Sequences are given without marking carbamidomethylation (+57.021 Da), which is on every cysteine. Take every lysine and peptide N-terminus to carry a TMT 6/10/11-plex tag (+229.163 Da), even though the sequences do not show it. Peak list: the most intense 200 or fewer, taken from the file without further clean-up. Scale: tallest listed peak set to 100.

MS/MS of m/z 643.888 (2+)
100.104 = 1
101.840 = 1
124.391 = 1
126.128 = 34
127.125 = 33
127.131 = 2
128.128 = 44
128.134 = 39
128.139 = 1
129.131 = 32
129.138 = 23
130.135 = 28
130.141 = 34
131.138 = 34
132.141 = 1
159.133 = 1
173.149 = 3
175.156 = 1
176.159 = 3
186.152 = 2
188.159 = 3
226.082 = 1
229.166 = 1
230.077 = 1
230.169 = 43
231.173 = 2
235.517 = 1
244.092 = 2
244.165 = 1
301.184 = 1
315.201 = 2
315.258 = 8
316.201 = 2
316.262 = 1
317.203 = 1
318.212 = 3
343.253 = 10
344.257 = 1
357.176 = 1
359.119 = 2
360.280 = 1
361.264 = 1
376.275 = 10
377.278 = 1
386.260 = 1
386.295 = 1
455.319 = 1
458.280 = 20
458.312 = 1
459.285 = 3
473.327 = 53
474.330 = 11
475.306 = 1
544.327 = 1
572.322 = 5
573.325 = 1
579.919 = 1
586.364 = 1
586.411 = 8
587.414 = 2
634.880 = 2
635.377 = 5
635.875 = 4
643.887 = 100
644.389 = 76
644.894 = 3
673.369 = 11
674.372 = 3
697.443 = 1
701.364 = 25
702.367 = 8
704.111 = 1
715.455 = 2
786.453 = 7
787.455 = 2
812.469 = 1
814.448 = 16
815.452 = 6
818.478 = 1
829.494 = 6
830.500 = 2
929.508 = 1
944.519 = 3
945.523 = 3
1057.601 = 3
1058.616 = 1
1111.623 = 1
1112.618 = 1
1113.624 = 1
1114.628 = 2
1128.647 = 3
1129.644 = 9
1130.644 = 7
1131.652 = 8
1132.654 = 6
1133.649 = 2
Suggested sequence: LDNELPK
Assignment confidence: secure
Modified residues: only the fixed ones; Intensity explained: 91%; Bonds covered: 6 of 6; Measured neutral mass: 1285.761 Da; Residues the ladder does not order: none
Peak labels:
  126.128 tag reporter
  127.125 tag reporter
  127.131 tag reporter
  128.128 tag reporter
  128.134 tag reporter
  128.139 tag reporter
  129.131 tag reporter
  129.138 tag reporter
  130.135 tag reporter
  130.141 tag reporter
  131.138 tag reporter
  132.141 tag reporter 13C
  226.082 internal NE-H2O
  230.077 internal DN
  230.169 cleaved tag
  231.173 cleaved tag 13C
  244.092 internal NE
  315.258 a1
  316.262 a1 13C
  343.253 b1
  344.257 b1 13C
  357.176 internal NEL
  359.119 internal DNE
  376.275 y1
  377.278 y1 13C
  455.319 y2-H2O
  458.280 b2
  459.285 b2 13C
  473.327 y2
  474.330 y2 13C
  544.327 a3
  572.322 b3
  573.325 b3 13C
  586.411 y3
  587.414 y3 13C
  634.880 precursor-H2O++
  635.377 precursor-NH3++
  635.875 precursor-NH3++ 13C
  643.887 precursor++
  644.389 precursor++ 13C
  644.894 precursor++ 13C2
  673.369 a4
  674.372 a4 13C
  697.443 y4-H2O
  701.364 b4
  702.367 b4 13C
  715.455 y4
  786.453 a5
  787.455 a5 13C
  812.469 y5-NH3
  814.448 b5
  815.452 b5 13C
  829.494 y5
  830.500 y5 13C
  944.519 y6
  945.523 y6 13C

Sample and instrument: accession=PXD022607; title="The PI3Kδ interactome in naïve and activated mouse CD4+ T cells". Organism: Mus musculus. Sample details: material: CD4+ T cell blasts; extract: streptavidin affinity purification; mixed: p110δ-AviTag vs control pull-down, unstimulated vs TCR-stimulated. Proteins were digested with trypsin. Instrument: Q Exactive Plus (fragmentation by HCD).